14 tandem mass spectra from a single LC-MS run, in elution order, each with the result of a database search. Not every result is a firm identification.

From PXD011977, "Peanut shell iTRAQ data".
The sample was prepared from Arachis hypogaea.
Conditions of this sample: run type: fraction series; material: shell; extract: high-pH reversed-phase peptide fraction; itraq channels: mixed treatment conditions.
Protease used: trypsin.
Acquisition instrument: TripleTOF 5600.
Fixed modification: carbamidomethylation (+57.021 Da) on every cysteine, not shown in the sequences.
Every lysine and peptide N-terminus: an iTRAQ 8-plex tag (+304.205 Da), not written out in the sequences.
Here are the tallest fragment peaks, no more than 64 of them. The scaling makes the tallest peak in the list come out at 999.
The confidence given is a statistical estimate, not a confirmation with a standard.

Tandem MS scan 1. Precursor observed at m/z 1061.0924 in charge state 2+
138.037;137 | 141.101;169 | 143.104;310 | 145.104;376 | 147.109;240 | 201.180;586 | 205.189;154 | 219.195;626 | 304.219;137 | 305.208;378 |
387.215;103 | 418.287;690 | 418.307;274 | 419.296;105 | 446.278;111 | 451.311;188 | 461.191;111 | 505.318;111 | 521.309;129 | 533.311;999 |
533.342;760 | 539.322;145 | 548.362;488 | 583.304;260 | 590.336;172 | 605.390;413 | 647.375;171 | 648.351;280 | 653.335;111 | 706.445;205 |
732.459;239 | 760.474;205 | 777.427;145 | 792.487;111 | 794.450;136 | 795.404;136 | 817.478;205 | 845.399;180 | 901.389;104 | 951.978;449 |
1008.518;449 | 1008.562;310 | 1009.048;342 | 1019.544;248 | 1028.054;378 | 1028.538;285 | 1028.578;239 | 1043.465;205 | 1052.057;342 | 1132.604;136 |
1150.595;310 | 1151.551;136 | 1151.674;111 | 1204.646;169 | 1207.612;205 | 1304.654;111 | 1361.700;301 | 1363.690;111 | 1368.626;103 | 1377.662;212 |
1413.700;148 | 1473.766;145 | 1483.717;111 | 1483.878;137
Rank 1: EPFQAWSGPIGVPK
Chance of being right: 40%
Observed mass: 2120.170 Da
Peak assignments:
mz,ion
451.311,y1
548.362,y2
1150.595,b7
1207.612,b8
1304.654,b9
521.309,y8-NH3^2+

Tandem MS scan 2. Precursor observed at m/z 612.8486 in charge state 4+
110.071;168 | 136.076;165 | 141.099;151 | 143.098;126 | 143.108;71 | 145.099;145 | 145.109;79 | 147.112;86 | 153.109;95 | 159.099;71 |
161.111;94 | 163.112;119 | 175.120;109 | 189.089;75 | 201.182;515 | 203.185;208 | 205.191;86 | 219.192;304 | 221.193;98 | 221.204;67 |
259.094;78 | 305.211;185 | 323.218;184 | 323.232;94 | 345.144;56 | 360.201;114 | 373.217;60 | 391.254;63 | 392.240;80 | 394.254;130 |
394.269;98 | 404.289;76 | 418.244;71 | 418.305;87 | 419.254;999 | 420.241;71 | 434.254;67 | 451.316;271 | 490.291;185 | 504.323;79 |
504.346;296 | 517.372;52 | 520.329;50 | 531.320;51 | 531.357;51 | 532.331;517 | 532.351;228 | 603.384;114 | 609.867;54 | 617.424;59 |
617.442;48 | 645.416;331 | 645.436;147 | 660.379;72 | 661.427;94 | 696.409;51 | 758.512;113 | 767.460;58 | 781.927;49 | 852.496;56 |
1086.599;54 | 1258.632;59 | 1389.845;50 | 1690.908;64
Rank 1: no peptide assigned
Observed mass: 2447.365 Da

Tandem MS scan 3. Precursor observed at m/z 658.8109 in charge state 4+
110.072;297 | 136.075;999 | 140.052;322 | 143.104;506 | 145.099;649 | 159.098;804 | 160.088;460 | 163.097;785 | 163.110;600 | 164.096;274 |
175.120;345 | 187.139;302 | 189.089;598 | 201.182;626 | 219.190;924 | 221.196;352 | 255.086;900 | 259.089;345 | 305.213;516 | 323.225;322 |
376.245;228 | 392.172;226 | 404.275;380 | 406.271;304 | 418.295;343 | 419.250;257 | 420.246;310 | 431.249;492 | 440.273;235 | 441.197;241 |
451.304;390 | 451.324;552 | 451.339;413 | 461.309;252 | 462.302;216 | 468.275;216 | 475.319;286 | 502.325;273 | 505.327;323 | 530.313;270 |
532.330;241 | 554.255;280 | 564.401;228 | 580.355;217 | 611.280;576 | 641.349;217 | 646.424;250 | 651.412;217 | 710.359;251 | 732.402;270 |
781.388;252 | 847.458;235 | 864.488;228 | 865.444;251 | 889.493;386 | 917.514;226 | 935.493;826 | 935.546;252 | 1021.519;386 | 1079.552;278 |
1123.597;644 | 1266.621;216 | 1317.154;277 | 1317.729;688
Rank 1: no confident match
Observed mass: 2631.214 Da

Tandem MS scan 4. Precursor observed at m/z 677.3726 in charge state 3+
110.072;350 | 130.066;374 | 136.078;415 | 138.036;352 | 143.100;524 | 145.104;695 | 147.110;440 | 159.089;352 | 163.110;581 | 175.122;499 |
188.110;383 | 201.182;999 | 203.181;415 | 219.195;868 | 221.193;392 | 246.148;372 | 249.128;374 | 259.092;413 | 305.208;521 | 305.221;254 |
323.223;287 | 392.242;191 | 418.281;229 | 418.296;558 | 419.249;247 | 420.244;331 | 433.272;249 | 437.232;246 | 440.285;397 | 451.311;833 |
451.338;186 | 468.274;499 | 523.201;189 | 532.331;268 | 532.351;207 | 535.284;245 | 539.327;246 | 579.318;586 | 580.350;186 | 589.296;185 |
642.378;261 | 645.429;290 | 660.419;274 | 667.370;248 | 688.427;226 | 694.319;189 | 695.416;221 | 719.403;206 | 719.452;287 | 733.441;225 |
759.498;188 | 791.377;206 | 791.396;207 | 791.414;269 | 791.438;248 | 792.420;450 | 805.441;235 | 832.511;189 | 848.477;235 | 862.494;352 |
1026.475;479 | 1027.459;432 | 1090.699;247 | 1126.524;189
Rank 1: none found
Observed mass: 2029.096 Da

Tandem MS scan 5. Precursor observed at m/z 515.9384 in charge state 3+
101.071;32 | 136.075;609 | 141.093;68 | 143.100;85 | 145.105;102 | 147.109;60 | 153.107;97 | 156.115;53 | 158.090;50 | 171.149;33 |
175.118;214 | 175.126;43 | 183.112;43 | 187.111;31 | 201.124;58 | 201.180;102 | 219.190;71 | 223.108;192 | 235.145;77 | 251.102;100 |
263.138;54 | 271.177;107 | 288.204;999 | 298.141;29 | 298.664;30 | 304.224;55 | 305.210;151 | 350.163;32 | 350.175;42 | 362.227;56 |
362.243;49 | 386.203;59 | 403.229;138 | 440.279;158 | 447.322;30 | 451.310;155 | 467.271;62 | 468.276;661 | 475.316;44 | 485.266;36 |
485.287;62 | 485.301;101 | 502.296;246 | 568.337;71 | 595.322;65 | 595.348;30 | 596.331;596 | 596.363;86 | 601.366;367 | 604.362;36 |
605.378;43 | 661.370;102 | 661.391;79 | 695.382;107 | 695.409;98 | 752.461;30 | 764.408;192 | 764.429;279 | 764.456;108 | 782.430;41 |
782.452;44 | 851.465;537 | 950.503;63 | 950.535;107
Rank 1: SGFVYVWDIR
Chance of being right: 55%
Competing matches: SGFVYWVDIR (prob. 5%)
Observed mass: 1544.793 Da
Peak assignments under the best match:
mz,ion
175.118,y1
288.204,y2
403.229,y3
950.503,y7
596.331,b3
695.409,b4
158.090,y1-NH3
271.177,y2-NH3
386.203,y3-NH3
568.337,a3
136.075,immonium Y
305.210,intact tag

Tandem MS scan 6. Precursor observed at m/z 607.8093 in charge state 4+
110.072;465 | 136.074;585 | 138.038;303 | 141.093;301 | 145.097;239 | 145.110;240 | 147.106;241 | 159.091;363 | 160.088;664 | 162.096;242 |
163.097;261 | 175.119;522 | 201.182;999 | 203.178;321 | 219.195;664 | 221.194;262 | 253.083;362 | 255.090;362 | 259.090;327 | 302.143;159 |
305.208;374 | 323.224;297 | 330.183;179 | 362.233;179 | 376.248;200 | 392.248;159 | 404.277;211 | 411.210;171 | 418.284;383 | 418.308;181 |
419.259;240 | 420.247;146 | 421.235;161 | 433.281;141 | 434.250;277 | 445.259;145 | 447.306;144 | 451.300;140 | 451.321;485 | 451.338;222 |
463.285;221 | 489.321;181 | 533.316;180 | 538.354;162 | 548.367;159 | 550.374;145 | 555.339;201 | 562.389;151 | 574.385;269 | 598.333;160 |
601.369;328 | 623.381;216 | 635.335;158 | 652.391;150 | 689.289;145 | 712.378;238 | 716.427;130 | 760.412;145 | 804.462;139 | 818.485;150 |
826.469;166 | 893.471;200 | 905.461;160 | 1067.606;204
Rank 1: unidentified
Observed mass: 2427.208 Da

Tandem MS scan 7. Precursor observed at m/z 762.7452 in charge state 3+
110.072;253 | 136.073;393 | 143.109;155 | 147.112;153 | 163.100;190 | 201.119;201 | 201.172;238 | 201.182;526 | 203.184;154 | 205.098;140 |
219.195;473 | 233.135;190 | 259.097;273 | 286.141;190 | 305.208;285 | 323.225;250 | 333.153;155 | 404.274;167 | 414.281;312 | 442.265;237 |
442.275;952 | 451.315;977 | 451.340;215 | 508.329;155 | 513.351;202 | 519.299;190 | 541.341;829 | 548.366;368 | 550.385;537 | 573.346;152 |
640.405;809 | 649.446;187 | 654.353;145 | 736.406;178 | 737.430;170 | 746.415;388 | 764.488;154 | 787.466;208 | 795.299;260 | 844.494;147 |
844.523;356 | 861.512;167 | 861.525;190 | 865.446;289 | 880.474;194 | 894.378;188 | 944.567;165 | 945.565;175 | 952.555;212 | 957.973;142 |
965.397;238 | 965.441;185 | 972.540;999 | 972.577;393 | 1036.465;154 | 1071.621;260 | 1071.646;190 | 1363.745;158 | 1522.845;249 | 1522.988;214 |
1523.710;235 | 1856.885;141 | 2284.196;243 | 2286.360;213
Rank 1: not identified
Observed mass: 2285.214 Da

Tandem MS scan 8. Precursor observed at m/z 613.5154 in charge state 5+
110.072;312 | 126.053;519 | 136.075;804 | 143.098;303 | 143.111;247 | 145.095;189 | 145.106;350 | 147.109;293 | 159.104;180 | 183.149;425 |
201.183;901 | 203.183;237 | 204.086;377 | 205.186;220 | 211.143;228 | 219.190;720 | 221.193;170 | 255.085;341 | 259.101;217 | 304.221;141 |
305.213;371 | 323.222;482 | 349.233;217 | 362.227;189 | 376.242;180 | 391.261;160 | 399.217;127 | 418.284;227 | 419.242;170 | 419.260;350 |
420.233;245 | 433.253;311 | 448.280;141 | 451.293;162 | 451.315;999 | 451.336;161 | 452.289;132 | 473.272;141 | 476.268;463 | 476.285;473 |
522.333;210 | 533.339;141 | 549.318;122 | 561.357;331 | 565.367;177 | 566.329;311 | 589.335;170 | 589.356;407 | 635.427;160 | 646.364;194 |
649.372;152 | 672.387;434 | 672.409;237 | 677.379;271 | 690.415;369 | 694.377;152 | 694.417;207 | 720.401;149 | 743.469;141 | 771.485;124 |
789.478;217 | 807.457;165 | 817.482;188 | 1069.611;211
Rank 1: no peptide assigned
Observed mass: 3062.541 Da

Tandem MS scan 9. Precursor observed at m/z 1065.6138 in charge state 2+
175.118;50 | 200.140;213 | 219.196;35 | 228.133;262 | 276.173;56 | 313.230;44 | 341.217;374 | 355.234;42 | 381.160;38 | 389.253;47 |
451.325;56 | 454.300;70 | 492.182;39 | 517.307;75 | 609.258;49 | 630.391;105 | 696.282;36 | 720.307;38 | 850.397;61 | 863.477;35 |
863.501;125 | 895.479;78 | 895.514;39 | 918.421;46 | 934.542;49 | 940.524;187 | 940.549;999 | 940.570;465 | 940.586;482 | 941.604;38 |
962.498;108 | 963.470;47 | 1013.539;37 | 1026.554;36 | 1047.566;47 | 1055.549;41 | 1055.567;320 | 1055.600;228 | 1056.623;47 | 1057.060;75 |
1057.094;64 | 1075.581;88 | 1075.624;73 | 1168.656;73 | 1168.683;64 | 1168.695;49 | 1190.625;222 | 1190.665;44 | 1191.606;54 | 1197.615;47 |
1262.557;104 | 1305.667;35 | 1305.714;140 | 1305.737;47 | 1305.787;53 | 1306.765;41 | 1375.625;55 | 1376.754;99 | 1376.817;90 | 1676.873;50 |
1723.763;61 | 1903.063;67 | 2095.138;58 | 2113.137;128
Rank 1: unknown
Observed mass: 2129.213 Da

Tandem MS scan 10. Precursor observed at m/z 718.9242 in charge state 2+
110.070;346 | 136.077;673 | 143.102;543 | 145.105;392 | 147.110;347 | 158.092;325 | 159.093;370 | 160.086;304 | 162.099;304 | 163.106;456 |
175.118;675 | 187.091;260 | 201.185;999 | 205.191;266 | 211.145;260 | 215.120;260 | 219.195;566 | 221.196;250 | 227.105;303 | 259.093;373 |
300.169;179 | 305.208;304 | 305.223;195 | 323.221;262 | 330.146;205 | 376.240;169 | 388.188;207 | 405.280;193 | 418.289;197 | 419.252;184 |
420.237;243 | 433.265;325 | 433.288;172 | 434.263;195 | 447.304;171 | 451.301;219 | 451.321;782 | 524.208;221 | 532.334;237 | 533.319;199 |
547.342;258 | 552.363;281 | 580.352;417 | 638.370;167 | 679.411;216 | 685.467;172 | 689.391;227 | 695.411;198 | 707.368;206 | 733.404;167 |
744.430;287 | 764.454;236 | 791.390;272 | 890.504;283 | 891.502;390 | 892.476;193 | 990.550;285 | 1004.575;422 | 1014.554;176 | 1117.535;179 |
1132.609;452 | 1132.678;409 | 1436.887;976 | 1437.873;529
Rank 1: QLFAVLQSAR
Chance of being right: 80%
Observed mass: 1435.834 Da
Peak assignments:
mz,ion
175.118,y1
744.430,y7
891.502,y8
1004.575,y9
433.265,b1
764.454,b4
158.092,y1-NH3
405.280,a1
305.208,intact tag

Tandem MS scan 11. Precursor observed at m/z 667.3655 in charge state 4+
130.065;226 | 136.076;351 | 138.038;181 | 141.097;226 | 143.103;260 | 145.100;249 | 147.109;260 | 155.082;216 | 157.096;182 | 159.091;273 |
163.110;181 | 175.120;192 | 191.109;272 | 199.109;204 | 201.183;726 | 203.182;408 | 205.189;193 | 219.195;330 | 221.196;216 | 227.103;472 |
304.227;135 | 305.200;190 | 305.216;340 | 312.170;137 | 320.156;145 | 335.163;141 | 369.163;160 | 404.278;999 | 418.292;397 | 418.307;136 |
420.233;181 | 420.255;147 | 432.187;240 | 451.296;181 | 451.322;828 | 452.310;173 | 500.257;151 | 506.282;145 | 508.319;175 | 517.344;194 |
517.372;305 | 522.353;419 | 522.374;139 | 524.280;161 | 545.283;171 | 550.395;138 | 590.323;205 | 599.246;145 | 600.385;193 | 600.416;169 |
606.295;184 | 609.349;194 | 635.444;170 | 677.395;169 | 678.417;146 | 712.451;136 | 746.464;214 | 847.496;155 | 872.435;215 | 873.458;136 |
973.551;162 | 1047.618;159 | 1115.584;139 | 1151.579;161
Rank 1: unidentified
Observed mass: 2665.433 Da

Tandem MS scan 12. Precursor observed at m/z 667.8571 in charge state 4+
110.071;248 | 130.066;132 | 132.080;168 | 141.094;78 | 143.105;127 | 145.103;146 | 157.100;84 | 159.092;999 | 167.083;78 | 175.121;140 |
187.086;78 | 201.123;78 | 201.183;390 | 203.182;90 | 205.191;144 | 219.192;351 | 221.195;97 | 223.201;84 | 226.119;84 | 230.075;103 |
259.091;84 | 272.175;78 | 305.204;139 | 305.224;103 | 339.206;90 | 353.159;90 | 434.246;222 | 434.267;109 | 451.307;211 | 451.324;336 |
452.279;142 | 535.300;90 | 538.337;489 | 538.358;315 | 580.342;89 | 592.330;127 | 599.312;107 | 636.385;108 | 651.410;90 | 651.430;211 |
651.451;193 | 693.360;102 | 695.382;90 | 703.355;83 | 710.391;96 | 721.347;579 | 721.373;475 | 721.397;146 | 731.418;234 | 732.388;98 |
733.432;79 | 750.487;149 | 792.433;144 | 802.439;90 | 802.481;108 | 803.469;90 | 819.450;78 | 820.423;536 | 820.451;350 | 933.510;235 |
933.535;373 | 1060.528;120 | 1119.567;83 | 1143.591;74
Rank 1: ETGEVLWLNDSPSWVLSK
Chance of being right: 90%
Modified residues: only the fixed ones
Theoretical neutral mass: 2667.4369 Da
Cleavages seen: 8 of 17
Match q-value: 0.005
Observed mass: 2667.399 Da
Peak assignments:
mz,ion
451.324,y1
538.358,y2
651.430,y3
535.300,b2
592.330,b3
721.373,b4
820.423,b5
933.510,b6
703.355,b4-H2O
802.439,b5-H2O
159.092,immonium W

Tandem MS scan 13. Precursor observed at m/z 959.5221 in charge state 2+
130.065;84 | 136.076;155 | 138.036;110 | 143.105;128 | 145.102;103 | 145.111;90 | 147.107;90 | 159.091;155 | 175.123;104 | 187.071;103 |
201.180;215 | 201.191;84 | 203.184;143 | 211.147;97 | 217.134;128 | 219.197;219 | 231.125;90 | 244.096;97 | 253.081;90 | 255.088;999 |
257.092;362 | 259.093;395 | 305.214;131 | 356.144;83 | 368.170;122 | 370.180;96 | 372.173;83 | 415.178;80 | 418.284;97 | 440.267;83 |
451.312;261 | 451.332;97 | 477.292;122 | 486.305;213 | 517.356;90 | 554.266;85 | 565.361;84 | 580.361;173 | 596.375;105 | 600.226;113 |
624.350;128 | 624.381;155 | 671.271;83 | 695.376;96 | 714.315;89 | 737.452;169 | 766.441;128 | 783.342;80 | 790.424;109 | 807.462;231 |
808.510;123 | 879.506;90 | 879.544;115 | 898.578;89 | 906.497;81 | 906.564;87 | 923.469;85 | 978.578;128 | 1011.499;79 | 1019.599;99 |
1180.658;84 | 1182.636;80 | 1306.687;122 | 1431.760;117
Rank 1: no reliable match
Observed mass: 1917.030 Da

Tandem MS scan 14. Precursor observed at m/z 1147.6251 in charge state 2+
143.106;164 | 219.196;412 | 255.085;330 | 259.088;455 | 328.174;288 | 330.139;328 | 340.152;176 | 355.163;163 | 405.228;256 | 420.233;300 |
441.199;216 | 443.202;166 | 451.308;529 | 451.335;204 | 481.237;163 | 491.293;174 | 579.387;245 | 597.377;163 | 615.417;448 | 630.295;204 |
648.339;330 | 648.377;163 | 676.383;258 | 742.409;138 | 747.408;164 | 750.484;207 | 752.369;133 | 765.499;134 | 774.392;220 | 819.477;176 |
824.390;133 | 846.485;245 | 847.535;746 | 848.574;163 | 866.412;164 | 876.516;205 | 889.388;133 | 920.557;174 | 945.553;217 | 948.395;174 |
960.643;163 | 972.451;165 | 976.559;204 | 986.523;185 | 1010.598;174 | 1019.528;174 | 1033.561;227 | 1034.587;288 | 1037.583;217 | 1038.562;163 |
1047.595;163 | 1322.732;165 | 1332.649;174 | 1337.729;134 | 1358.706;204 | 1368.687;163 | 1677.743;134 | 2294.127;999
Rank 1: DVEVVVAQMDLDMVASLR
Chance of being right: 65%
Observed mass: 2293.236 Da
Peak assignments:
mz,ion
676.383,y6
1019.528,y9
774.392,y14^2+
420.233,b1
648.339,b3
747.408,b4
846.485,b5
945.553,b6
1332.649,y12-NH3